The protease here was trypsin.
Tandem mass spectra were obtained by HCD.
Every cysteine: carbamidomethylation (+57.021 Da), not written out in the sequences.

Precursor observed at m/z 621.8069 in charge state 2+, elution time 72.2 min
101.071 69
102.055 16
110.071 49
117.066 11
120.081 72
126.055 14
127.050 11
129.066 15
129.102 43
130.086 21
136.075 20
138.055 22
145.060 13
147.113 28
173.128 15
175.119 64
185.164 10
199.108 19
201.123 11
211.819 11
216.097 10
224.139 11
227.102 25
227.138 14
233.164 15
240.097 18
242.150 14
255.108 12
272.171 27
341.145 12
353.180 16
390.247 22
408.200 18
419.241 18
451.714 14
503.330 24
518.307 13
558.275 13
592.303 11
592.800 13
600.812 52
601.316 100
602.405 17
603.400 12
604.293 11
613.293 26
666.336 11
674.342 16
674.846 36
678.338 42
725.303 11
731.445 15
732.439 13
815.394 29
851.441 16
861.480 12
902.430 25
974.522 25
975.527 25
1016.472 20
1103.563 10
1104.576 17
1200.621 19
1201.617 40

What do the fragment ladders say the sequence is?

The uncharged mass of the precursor at m/z 621.8069 (2+) is 1241.599 Da.

y ladder as read from the C-terminus, with water plus a proton (19.018) as the base:
y1 175.119: +156.101 = R
y2 272.171: +97.052 = P
y3 419.241: +147.070 = F
y4 518.307: +99.066 = V
y5 678.338: +160.031 = C(+57.02)
y6 815.394: +137.056 = H
y7 902.430: +87.036 = S
y8 1016.472: +114.042 = N
Last y ion to MH+: 226.13 = unidentified residues

In the b series, reading runs from the N-terminus and begins at a proton (1.007):
b(n) 227.138: +226.131 = unidentified residues
b(n) 725.303: +498.165 = unidentified residues

Combined: (226.131 Da)NSHCVFPR. These steps give only the mass of each gap.

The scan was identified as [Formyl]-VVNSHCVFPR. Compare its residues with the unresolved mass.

226.131: [Formyl]-VV, 226.132 by calculation
Peptide mass: 1241.598 Da (calculated).

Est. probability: 0.90
Ion assignments:
- y1, 175.119
- y2, 272.171
- y3, 419.241
- y4, 518.307
- y5, 678.338
- y6, 815.394
- y6++, 408.200
- y7, 902.430
- y7++, 451.714
- y8, 1016.472
- y9++, 558.275
- b2, 227.138
- b6, 725.303
- precursor-NH3++, 613.293
- imm H, 110.071
- imm F, 120.081